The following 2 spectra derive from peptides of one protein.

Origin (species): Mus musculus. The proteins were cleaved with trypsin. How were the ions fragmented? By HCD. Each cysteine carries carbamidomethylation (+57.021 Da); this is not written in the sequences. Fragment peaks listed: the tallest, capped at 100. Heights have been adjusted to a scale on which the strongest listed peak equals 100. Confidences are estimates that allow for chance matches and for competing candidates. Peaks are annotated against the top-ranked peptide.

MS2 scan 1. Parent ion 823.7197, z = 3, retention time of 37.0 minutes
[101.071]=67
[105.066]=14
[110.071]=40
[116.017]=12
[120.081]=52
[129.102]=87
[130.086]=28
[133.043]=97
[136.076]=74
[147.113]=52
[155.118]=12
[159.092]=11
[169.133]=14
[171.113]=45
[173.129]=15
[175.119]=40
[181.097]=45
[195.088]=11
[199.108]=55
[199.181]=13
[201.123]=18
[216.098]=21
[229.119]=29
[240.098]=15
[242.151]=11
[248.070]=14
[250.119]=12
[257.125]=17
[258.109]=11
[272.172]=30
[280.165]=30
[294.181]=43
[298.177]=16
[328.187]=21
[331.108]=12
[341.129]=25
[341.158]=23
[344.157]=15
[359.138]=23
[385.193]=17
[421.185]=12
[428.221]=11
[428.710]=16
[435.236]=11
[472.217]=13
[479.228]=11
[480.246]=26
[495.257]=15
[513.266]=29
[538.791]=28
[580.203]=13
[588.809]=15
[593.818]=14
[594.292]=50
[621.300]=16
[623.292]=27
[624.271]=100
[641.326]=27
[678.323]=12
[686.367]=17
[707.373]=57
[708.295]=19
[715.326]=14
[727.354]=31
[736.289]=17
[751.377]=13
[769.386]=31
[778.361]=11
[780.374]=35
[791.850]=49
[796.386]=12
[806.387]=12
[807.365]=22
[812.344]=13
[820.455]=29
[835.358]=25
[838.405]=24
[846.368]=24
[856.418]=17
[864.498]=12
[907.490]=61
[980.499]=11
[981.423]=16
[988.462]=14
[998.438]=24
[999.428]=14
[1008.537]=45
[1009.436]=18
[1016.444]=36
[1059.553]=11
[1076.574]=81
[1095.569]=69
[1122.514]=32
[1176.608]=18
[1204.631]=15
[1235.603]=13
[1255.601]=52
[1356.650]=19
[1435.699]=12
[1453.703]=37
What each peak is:
101.071  imm(Q)
120.081  imm(F)
129.102  y1-18
130.086  y1-17
133.043  imm(C(cam))
147.113  y1
171.113  a2
173.129  int. TV-28
181.097  b2-18
199.108  b2
201.123  int. TV
216.098  int. SQ
248.070  int. SC
257.125  int. QQ
280.165  b3-18
294.181  y2
298.177  b3
341.129  int. CPT-18
344.157  int. SQQ
359.138  int. CPT
472.217  int. SQQQ
480.246  y4
495.257  b5-18
513.266  b5
594.292  y5
641.326  b6
707.373  y6
727.354  y13^2
751.377  b7-18
769.386  b7
807.365  y14^2
820.455  y7
838.405  b8-18
856.418  b8
907.490  y8
998.438  b9-18
999.428  b9-17
1008.537  y9
1016.444  b9
1095.569  y10
1255.601  y11
1356.650  y12
1435.699  y13-18
1453.703  y13
Match: PTVSQQQSCPTCSTSLLNGEFK
Chance of being right: 99%

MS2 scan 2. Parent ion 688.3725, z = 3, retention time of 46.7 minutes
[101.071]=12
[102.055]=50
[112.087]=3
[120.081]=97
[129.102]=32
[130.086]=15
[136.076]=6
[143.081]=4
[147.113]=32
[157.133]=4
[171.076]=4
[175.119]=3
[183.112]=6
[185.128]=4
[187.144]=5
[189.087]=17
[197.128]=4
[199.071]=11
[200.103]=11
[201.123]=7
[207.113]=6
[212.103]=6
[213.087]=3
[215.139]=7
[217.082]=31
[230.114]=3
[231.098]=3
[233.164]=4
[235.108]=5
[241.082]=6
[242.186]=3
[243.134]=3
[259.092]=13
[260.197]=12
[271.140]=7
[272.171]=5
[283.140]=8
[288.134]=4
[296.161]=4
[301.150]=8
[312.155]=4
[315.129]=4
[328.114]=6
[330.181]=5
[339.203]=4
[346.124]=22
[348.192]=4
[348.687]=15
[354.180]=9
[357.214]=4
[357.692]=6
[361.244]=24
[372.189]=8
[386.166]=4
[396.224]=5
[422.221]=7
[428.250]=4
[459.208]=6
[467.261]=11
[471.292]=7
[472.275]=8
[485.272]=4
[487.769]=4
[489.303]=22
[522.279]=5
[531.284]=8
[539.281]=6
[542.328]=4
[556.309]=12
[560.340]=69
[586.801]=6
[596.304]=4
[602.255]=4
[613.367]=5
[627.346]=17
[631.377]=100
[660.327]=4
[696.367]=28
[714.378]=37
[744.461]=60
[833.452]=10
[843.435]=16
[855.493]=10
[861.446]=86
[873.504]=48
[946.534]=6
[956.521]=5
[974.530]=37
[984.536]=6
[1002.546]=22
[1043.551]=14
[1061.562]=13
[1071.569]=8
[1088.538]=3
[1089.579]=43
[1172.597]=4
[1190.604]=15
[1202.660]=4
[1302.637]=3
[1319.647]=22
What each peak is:
101.071  imm(Q)
102.055  imm(E)
120.081  imm(F)
129.102  y1-18
130.086  y1-17
143.081  int. AA
147.113  y1
157.133  int. LA-28
183.112  int. LS-18
185.128  int. LA
187.144  int. TI-28
189.087  int. SE-28
197.128  int. TI-18
199.071  int. SE-18
200.103  int. AQ
201.123  int. LS
207.113  int. SF-28
212.103  int. QT-18
215.139  int. TI
217.082  int. SE
230.114  int. QT
231.098  int. EE-28
235.108  int. SF
241.082  int. EE-18
242.186  b2
243.134  int. EL
259.092  int. EE
260.197  y2
271.140  int. AQA
283.140  int. AQT-18
301.150  int. AQT
315.129  int. DAQ
328.114  int. SEE-18
330.181  int. SFL-18
339.203  b3-18
346.124  int. SEE
348.192  int. SFL
348.687  b7-18^2
357.214  b3
357.692  b7^2
361.244  y3
372.189  int. AAQT
386.166  int. DAQA
422.221  b8-18^2
428.250  b4
459.208  int. LSEE
471.292  y4-18
472.275  y4-17
487.769  b9^2
489.303  y4
522.279  b10-18^2
531.284  b10^2
539.281  b5-17
542.328  y5-18
556.309  b5
560.340  y5
586.801  b11-18^2
613.367  y6-18
627.346  b6
631.377  y6
660.327  b12^2
696.367  b7-18
714.378  b7
744.461  y7
833.452  a8
843.435  b8-18
855.493  y8-18
861.446  b8
873.504  y8
946.534  a9
956.521  b9-18
974.530  b9
984.536  y9-18
1002.546  y9
1043.551  b10-18
1061.562  b10
1071.569  y10-18
1089.579  y10
1172.597  b11-18
1190.604  b11
1202.660  y11
1319.647  b12
Match: KLDAQASFLSEELAAQTIK
Chance of being right: 99%

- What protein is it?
  Inter-alpha-trypsin inhibitor heavy chain H1 (Itih1, Q61702).

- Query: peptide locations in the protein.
  KLDAQASFLSEELAAQTIK (201-219), PTVSQQQSCPTCSTSLLNGEFK (233-254).

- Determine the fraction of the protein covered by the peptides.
  In residues: 41 of 907, or 5%.